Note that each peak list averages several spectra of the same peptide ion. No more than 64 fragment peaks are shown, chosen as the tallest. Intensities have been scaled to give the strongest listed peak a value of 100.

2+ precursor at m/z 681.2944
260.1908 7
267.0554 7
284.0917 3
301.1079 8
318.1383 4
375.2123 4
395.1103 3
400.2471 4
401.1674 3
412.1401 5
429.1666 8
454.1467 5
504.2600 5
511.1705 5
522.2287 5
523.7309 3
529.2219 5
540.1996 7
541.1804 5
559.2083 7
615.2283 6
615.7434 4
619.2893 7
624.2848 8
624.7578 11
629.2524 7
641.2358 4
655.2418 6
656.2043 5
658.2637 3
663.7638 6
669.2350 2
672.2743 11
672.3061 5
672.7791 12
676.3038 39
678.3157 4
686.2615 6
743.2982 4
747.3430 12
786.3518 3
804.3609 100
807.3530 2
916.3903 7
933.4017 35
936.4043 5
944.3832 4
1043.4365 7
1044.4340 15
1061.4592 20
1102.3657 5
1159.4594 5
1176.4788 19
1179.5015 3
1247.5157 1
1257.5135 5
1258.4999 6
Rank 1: NADQEGAGDEDLK
Est. probability: 99%
Elemental formula: C53H84N16O26
Share of listed intensity explained: 75%
Backbone bonds with an ion: 11 of 12
Ions assigned: 260.1908 is y2, 301.1079 is b3, 375.2123 is y3, 401.1674 is a4, 412.1401 is b4-17, 429.1666 is b4, 504.2600 is y4, 522.2287 is y10-18(2+), 540.1996 is b5-18, 541.1804 is b5-17, 615.2283 is b6, 615.7434 is y12-17(2+), 619.2893 is y5, 658.2637 is a7, 669.2350 is b7-17, 672.2743 is precursor-18(2+), 672.7791 is precursor-17(2+), 676.3038 is y6, 686.2615 is b7, 743.2982 is b8, 747.3430 is y7, 786.3518 is y8-18, 804.3609 is y8, 916.3903 is y9-17, 933.4017 is y9, 1043.4365 is y10-18, 1044.4340 is y10-17, 1061.4592 is y10, 1102.3657 is b11, 1159.4594 is y11-17, 1176.4788 is y11, 1247.5157 is y12

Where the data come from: Sample organism: Zea mays. Fragmentation by CID.